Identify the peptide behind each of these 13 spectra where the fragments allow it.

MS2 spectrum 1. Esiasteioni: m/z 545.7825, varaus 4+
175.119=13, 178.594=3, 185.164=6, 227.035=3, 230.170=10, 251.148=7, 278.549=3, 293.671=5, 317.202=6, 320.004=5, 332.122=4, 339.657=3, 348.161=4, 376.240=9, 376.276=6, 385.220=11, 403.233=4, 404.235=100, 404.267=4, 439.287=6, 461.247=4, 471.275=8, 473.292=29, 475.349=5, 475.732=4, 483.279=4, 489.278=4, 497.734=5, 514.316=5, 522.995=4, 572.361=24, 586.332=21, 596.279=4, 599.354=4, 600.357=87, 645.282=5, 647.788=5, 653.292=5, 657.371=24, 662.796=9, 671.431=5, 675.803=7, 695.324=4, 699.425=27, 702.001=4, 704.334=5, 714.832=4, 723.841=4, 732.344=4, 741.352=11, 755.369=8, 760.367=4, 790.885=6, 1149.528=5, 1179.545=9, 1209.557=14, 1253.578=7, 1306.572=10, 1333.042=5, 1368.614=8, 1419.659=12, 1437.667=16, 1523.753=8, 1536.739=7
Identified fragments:
- y1, 175.119
- y4, 489.278
- y5, 586.332
- y5^2+, 293.671
- y6, 657.371
- y9^2+, 497.734
- y12, 1253.578
- y13, 1368.614
- y14^2+, 741.352
- y15^2+, 790.885
- b1, 317.202
- b2, 404.235
- b4, 600.357
- b5, 699.425
- b13, 1523.753
- y3-NH3, 385.220
- y4-H2O, 471.275
- y13-H2O^2+, 675.803
- y14-H2O^2+, 732.344
- b3-H2O, 483.279
- a2, 376.240
- a3, 473.292
- a4, 572.361
- a5, 671.431
- whole tag, 230.170
Assignment: [TMT6plex]-SSPVVIDASTAIDAPSNLR with a calcium ion in place of two protons (+37.947 Da); the site is not settled
Est. probability: 0.90

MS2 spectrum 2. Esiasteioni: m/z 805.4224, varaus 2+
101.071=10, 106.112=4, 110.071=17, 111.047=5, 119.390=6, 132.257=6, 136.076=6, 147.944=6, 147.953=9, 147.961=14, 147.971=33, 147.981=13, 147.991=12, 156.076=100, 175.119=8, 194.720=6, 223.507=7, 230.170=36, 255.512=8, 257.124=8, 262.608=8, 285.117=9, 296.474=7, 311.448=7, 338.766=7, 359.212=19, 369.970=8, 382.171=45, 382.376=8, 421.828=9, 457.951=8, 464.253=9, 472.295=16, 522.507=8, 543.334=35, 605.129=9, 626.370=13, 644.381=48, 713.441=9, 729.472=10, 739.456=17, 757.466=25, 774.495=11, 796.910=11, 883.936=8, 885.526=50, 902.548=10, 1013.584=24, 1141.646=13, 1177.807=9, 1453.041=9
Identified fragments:
- y1, 156.076
- y2, 285.117
- y3, 382.171
- b1, 359.212
- b2, 472.295
- b3, 543.334
- b4, 644.381
- b5, 757.466
- b6, 885.526
- b7, 1013.584
- b8, 1141.646
- b4-H2O, 626.370
- b5-H2O, 739.456
- a5, 729.472
- prec-NH3^2+, 796.910
- internal QQ, 257.124
- imm Q, 101.071
- imm H, 110.071
- whole tag, 230.170
Assignment: [TMT6plex]-ELATLQQQSPEH
Est. probability: 0.99
Error: -0.5 ppm; Bonds covered: 11 of 11; Specificity: one end was not made by the enzyme

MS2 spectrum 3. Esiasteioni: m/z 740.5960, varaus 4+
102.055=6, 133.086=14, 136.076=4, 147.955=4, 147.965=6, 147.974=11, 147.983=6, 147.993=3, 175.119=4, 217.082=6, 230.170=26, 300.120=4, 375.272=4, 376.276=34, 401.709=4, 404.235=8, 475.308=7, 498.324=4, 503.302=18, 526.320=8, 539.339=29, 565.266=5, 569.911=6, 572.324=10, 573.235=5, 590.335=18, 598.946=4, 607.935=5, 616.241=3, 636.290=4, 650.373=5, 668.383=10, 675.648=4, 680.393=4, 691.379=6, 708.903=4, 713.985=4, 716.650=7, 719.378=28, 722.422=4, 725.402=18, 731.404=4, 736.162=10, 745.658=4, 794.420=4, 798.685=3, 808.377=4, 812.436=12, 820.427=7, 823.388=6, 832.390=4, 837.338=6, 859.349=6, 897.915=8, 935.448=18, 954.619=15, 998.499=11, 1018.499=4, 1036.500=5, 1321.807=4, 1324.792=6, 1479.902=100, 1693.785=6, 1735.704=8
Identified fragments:
- y1, 376.276
- y2, 539.339
- y3, 668.383
- y4, 725.402
- y5, 812.436
- y7, 998.499
- y14, 1693.785
- y15^2+, 897.915
- b2, 404.235
- b3, 503.302
- b4, 590.335
- b5, 719.378
- b6, 820.427
- b7, 935.448
- b8, 1036.500
- b15, 1735.704
- y3-H2O, 650.373
- y5-H2O, 794.420
- b4-H2O, 572.324
- a3, 475.308
- a5, 691.379
- internal SE, 217.082
- imm E, 102.055
- imm Y, 136.076
- whole tag, 230.170
Assignment: [TMT6plex]-SSVSETDTETGSEASILGESGEYK[TMT6plex] with a calcium ion in place of two protons (+37.947 Da); the site is not settled
Est. probability: 0.90

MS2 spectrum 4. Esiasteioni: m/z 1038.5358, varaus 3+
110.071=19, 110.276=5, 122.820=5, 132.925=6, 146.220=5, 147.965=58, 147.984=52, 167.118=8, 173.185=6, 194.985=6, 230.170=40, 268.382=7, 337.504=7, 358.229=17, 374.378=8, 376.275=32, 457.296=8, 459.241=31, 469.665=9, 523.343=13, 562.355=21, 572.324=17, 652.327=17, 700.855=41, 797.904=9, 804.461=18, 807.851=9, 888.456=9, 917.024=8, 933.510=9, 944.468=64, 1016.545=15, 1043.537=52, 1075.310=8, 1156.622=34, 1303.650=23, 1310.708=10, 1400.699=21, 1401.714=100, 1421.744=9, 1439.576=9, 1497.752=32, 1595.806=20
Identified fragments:
- y1, 376.275
- y2, 562.355
- y5, 804.461
- y10, 1303.650
- y10^2+, 652.327
- y11, 1400.699
- y11^2+, 700.855
- y12, 1497.752
- y13^2+, 797.904
- b2, 459.241
- b3, 572.324
- b6, 944.468
- b7, 1043.537
- b8, 1156.622
- b10, 1421.744
- imm H, 110.071
- whole tag, 230.170
- y11 M+1, 1401.714
Assignment: [TMT6plex]-NDIEWGVLHQPPPPPGSEEGNAWK[TMT6plex] at M+1
Est. probability: 0.99
Bonds covered: 13 of 23

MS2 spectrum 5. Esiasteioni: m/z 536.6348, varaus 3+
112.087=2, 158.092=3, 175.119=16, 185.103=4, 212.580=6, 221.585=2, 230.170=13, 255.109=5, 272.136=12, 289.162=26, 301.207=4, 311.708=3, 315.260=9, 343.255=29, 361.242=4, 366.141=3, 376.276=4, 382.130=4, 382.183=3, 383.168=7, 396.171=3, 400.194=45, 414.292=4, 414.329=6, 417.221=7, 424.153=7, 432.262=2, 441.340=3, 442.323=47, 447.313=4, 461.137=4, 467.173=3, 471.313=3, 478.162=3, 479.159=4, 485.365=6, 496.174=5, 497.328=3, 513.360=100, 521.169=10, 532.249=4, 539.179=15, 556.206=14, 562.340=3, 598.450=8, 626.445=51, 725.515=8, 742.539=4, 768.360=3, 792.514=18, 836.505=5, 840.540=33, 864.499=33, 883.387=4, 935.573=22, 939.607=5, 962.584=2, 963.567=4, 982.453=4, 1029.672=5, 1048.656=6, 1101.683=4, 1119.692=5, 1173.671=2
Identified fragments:
- y1, 175.119
- y2, 289.162
- y3, 417.221
- y4, 556.206
- y6, 768.360
- y7, 883.387
- y8, 982.453
- b1, 343.255
- b2, 442.323
- b3, 513.360
- b4, 626.445
- b5, 725.515
- b6, 840.540
- b7, 939.607
- y1-NH3, 158.092
- y2-NH3, 272.136
- y3-NH3, 400.194
- y4-NH3, 539.179
- b9-H2O, 1173.671
- a1, 315.260
- a2, 414.329
- a3, 485.365
- a4, 598.450
- internal DVID[Cation:Al], 467.173
- imm R-NH3, 112.087
- whole tag, 230.170
Assignment: [TMT6plex]-LVAIVDVIDQNR with an aluminium ion in place of three protons (+23.958 Da) (unlocalised)
Est. probability: 0.90

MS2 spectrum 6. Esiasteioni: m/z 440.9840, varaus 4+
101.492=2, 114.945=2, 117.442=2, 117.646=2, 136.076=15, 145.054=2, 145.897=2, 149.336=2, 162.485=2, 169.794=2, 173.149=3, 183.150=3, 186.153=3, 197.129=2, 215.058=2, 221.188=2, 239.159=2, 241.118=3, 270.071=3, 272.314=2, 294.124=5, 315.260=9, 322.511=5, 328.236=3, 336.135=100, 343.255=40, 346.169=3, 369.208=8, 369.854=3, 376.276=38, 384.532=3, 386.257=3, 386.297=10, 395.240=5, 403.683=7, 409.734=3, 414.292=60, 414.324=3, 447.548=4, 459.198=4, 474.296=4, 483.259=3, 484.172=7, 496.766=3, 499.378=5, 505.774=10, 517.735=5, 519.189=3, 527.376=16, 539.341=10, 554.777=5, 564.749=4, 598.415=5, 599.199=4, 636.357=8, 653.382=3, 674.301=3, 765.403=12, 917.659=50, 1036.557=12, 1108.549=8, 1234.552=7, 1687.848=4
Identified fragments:
- y1, 376.276
- y2, 539.341
- y3, 653.382
- y4^2+, 403.683
- y6^2+, 517.735
- y8, 1234.552
- b1, 343.255
- b2, 414.292
- b3, 527.376
- b4, 598.415
- b8, 1108.549
- y3-NH3, 636.357
- y5-H2O^2+, 459.198
- a1, 315.260
- a2, 386.297
- a3, 499.378
- imm Y, 136.076
Assignment: [TMT6plex]-LALAEVEDNYK[TMT6plex] + a calcium ion in place of two protons (+37.947 Da) (site open)
Est. probability: 0.90

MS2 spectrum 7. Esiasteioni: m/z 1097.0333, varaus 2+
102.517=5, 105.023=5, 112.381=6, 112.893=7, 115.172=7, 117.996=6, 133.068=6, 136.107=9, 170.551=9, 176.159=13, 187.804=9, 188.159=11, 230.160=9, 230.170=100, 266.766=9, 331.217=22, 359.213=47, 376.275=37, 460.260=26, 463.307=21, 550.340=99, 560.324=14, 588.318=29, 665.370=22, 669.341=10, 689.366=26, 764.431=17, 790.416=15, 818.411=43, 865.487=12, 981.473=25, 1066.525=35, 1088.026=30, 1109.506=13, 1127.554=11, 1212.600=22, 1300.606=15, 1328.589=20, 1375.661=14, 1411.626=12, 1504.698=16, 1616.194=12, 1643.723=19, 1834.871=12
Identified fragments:
- y1, 376.275
- y2, 463.307
- y3, 550.340
- y4, 665.370
- y5, 764.431
- y6, 865.487
- y8, 1212.600
- y9, 1375.661
- y10, 1504.698
- y13, 1834.871
- b1, 359.213
- b2, 460.260
- b3, 588.318
- b4, 689.366
- b5, 818.411
- b6, 981.473
- b8, 1328.589
- b11, 1643.723
- y7-NH3, 1066.525
- b9-H2O, 1411.626
- a1, 331.217
- a3, 560.324
- a5, 790.416
- prec-H2O^2+, 1088.026
- whole tag, 230.170
Assignment: [TMT6plex]-ETQTEYEW[Dioxidation]TVDSSK[TMT6plex]
Est. probability: 0.90
Error: -0.3 ppm; Bonds covered: 12 of 13

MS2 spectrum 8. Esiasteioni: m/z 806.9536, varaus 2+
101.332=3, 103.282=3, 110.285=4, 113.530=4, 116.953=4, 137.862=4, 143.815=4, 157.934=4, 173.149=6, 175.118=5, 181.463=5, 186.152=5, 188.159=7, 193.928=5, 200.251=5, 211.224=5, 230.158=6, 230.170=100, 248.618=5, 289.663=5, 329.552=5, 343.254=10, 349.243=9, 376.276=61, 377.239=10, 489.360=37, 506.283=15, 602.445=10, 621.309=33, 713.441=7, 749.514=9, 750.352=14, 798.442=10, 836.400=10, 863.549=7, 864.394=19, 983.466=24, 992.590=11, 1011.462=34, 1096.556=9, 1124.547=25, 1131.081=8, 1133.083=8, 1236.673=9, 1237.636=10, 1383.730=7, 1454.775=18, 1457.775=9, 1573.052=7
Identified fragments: no ion series assigned
Assignment: no reliable match

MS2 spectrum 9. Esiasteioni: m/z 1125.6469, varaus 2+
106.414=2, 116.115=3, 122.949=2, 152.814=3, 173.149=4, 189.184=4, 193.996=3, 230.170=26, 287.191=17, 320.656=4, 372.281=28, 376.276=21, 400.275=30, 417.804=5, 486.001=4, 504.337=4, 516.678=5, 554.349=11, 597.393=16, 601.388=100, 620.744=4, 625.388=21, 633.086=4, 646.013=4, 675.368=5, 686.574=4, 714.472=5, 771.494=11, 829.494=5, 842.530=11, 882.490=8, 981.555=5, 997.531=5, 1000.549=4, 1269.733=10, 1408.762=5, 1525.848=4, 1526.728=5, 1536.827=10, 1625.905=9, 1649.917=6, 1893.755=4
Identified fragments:
- y1, 376.276
- y2, 504.337
- y3, 601.388
- y4, 714.472
- y5, 771.494
- y6, 842.530
- y11, 1269.733
- y15, 1625.905
- b1, 287.191
- b2, 400.275
- b4, 554.349
- b5, 625.388
- b8, 882.490
- b9, 981.555
- b14, 1408.762
- b16, 1536.827
- b17, 1649.917
- a2, 372.281
- a5, 597.393
- whole tag, 230.170
Assignment: [TMT6plex]-GLPGAP[Oxidation]GSVGSP[Oxidation]GIAGIPQK[TMT6plex]
Est. probability: 0.70

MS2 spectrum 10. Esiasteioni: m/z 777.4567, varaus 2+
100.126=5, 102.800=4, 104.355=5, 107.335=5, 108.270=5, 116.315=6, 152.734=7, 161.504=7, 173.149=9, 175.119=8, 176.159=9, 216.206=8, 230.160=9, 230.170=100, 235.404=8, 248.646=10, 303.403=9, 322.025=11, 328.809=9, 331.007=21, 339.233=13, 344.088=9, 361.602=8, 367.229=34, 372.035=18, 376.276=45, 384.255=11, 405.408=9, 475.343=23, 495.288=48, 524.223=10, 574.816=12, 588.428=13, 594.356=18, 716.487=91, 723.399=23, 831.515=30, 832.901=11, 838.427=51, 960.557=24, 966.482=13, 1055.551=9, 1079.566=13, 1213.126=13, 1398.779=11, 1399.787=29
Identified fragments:
- y1, 376.276
- y2, 475.343
- y3, 588.428
- y5, 716.487
- y6, 831.515
- y7, 960.557
- b1, 367.229
- b2, 495.288
- b3, 594.356
- b4, 723.399
- b5, 838.427
- b7, 966.482
- b8, 1079.566
- a1, 339.233
- whole tag, 230.170
Assignment: [TMT6plex]-HQVEN[Deamidated]GALVK[TMT6plex]
Est. probability: 0.99
Error: +0.6 ppm; Bonds covered: 8 of 9

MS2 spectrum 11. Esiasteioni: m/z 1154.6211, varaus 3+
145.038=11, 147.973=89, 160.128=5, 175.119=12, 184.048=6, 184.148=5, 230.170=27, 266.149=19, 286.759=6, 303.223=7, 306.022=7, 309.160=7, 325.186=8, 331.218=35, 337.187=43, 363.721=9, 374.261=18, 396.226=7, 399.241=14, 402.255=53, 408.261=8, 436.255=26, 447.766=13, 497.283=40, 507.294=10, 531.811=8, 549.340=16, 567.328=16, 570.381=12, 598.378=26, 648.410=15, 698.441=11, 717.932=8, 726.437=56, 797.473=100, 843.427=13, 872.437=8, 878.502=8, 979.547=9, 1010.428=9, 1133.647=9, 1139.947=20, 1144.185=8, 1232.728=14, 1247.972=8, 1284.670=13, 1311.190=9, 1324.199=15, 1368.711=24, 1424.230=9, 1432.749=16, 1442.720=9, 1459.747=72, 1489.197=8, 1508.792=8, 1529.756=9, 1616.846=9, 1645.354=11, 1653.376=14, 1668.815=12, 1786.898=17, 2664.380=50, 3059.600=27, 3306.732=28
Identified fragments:
- y1, 175.119
- y5, 497.283
- y14, 1459.747
- y16^2+, 843.427
- y17, 1786.898
- y26, 2664.380
- y30, 3059.600
- b1, 331.218
- b2, 402.255
- b4, 598.378
- b5, 726.437
- b6, 797.473
- b10, 1133.647
- b11, 1232.728
- y14-NH3, 1442.720
- y16-NH3, 1668.815
- a1, 303.223
- a2, 374.261
- a4, 570.381
- a5, 698.441
- internal APP, 266.149
- internal PVQ, 325.186
- internal APPA, 337.187
- internal APVQ, 396.226
- internal PPAAV, 436.255
- internal PPAAVI, 549.340
- whole tag, 230.170
Assignment: [TMT6plex]-TAPVQAPPAAVIVTETPEPAMTSGVYRPPGAR at M+1
Est. probability: 0.90
Bonds covered: 12 of 31

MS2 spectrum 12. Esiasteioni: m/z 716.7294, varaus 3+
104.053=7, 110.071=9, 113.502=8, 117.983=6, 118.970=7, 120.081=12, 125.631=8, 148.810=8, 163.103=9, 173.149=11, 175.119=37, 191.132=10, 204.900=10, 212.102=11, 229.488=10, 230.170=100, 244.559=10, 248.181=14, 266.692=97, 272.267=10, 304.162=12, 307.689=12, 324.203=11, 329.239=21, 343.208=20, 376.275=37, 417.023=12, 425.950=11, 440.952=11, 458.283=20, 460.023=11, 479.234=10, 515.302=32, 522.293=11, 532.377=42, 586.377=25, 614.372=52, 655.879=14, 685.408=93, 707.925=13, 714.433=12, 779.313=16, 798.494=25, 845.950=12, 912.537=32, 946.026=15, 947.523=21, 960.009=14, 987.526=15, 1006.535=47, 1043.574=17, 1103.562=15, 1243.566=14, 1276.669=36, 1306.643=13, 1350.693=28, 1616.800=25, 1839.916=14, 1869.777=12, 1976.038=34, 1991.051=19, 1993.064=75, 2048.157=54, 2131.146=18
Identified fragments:
- y1, 175.119
- y2, 532.377
- y2^2+, 266.692
- y3^2+, 324.203
- y6, 1006.535
- y9, 1350.693
- y13^2+, 845.950
- b1, 458.283
- b2, 515.302
- b3, 614.372
- b3^2+, 307.689
- b4, 685.408
- b4^2+, 343.208
- b5, 798.494
- b6, 912.537
- b7, 1043.574
- b7^2+, 522.293
- b12, 1616.800
- b13^2+, 987.526
- a3, 586.377
- imm M, 104.053
- whole tag, 230.170
Assignment: [TMT6plex]-K[Succinyl]GVAINMVTEEDK[TMT6plex]R
Est. probability: 0.90
Error: +0.1 ppm; Bonds covered: 11 of 13

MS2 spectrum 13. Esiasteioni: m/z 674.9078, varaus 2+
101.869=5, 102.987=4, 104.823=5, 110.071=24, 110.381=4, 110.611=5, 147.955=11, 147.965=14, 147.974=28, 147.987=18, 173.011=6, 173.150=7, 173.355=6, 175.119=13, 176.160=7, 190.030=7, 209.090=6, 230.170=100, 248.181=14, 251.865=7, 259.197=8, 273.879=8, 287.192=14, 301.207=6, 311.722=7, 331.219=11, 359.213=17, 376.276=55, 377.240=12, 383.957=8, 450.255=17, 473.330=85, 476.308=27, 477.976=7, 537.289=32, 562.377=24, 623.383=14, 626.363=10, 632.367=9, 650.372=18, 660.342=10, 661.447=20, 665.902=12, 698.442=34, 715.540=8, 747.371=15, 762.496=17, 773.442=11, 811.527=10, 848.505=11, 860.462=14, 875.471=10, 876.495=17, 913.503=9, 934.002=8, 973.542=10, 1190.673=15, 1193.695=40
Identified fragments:
- y1, 376.276
- y2, 473.330
- y4, 698.442
- y5, 811.527
- b1, 287.192
- b2, 450.255
- b3, 537.289
- b4, 650.372
- b4-H2O, 632.367
- a1, 259.197
- whole tag, 230.170
Assignment: [TMT6plex]-GYSLPQPK[TMT6plex] at M+1
Est. probability: 0.99
Bonds covered: 6 of 7

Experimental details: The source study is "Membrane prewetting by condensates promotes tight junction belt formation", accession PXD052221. Taxon: Canis lupus familiaris. Proteins were proteolysed with trypsin. For these measurements the instrument was Orbitrap Fusion Lumos.